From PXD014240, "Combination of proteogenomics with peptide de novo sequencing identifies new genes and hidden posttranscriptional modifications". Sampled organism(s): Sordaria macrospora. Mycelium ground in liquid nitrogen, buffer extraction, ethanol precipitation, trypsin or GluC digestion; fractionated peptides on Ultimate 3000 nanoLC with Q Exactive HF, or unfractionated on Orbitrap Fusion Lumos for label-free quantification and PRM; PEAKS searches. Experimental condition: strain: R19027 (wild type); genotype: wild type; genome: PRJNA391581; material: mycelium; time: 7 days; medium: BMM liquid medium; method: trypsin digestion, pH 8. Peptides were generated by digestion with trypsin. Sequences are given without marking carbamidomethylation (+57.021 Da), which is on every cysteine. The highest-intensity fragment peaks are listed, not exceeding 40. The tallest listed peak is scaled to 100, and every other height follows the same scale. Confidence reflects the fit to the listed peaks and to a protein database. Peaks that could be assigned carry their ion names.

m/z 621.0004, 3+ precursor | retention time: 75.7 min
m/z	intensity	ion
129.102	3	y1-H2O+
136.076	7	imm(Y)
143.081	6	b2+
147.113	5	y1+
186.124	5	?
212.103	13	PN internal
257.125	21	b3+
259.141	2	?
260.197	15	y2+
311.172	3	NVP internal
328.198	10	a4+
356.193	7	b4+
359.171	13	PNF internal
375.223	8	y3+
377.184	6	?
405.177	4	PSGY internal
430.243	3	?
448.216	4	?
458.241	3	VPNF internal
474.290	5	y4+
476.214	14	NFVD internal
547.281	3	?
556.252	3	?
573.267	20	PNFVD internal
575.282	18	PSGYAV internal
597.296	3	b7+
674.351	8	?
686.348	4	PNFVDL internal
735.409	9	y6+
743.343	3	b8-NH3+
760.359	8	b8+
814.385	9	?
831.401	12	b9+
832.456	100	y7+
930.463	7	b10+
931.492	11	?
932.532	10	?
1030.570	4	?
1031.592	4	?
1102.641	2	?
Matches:
1. AANVPSGYAVVPNFVDLK - 0.99
Elemental formula: C86H133N21O25
Calculated mass: 1859.9781 Da
Mass error: +0.7 ppm
Bond coverage: 13 of 17
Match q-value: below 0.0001
Source protein: Uncharacterized protein (SMACR_04420, A0A8S8ZRA8)
Position in protein: 147-164
Protein's organism: Sordaria macrospora
Neutral mass: 1859.979 Da
Stretches of unproven order: P5-G7, N13-F14